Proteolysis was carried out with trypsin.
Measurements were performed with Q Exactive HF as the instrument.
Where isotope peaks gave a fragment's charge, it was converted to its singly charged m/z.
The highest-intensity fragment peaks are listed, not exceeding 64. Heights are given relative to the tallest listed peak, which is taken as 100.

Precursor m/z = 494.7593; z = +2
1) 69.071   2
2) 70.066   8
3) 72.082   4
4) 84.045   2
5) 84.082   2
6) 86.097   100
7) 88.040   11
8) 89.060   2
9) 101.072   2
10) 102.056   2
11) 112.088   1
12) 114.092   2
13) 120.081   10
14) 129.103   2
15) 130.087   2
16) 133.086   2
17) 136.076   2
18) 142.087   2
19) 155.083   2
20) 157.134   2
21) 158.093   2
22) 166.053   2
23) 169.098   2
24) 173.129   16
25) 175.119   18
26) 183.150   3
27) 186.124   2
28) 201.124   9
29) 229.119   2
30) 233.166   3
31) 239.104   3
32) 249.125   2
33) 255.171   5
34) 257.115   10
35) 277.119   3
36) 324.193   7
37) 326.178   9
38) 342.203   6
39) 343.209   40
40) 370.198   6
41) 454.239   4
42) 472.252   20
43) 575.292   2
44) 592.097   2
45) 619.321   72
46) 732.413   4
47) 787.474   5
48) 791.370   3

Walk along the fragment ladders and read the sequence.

The precursor at m/z 494.7593 with charge 2+ has a neutral mass of 987.504 Da.

Starting from water plus a proton (19.018), the y series reads from the C-terminus:
y1 175.119: +156.101 = R
y3 343.209: +168.090 = possibly A + P (order not shown)
y4 472.252: +129.043 = E
y5 619.321: +147.069 = F
MH+ exceeds the last y ion by 369.19, corresponding to an unread stretch

b ladder as read from the N-terminus, with a proton (1.007) as the base:
b1 142.087: +141.080 = L/I with the terminal +27.99
b2 257.115: +115.028 = D
b3 370.198: +113.083 = L/I

The steps fix [+27.9949]-LDLFE<gap 168.090>R, where a mass stands for residues that they leave open. L stands for leucine or isoleucine, which have the same mass.

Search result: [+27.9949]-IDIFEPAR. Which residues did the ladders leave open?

- PA: calculated 168.090, observed 168.090
The peptide's calculated mass is 987.503 Da.

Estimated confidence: very likely, 90%
Marked peaks: Imm-P (70.066); Imm-E-H2O (84.045); Imm-L/I (86.097); Imm-D (88.040); Imm-E (102.056); Imm-R-NH3 (112.088); a1 (114.092); Imm-F (120.081); b1 (142.087); y1-NH3 (158.093); int PA (169.098); y1 (175.119); a2 (229.119); b2-H2O (239.104); int FE-CO (249.125); b2 (257.115); int FE (277.119); a3 (342.203); y3 (343.209); b3 (370.198); y4-H2O (454.239); y4 (472.252); y5 (619.321)